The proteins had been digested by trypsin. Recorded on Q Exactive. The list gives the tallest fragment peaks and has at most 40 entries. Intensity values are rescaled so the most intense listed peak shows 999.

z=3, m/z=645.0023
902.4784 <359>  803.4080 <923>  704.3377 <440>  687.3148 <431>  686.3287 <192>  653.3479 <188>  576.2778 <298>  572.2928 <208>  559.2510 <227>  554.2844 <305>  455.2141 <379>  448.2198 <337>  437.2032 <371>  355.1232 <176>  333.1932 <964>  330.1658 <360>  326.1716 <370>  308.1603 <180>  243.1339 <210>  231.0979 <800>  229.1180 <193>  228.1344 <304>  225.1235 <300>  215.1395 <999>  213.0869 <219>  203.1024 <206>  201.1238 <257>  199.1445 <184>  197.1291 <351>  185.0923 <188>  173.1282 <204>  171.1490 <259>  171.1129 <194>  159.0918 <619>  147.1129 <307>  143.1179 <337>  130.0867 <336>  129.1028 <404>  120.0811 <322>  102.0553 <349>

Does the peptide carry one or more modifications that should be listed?
None to report.

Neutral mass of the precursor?
The calculation (m/z − 1.00728) × 3 returns 1931.985 Da.

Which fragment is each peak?
147.1129 is y1+ +K, 333.1932 is y2+ +W, 448.2198 is y3+ +D, 576.2778 is y4+ +Q, 704.3377 is y5+ +Q, 803.4080 is y6+ +V, 902.4784 is y7+ +V, 243.1339 is b2+ +EL, 572.2928 is b5+ +TEV, 129.1028 is y1-H2O+, 130.0867 is y1-NH3+, 559.2510 is y4-NH3+, 686.3287 is y5-H2O+, 687.3148 is y5-NH3+, 225.1235 is b2-H2O+, 326.1716 is b3-H2O+, 455.2141 is b4-H2O+, 554.2844 is b5-H2O+, 653.3479 is b6-H2O+, 102.0553 is a1+, 215.1395 is a2+, 143.1179 is int(VA-CO), 171.1129 is int(VA), 171.1490 is int(VV-CO), 173.1282 is int(TV-CO), 185.0923 is int(TT-H2O), 199.1445 is int(VV), 201.1238 is int(TV), 203.1024 is int(TT), 213.0869 is int(TE-H2O), 228.1344 is int(VQ), 229.1180 is int(EV), 231.0979 is int(TE), 330.1658 is int(TEV), 159.0918 is immonium W

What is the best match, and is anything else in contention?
{"ELTEVVASTTVVQQDWK": "very strong"}

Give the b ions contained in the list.
b2 and b5.

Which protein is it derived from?
Leucine-rich repeat domain-containing protein (FUT82_14600, A0AAE6IW83, Treponema phagedenis), residues 240 to 256 (shared; other genes: 1).

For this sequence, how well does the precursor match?
The computed m/z is 645.0020; the error is therefore +0.5 ppm.

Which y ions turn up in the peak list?
y1, y2, y3, y4, y5, y6 and y7.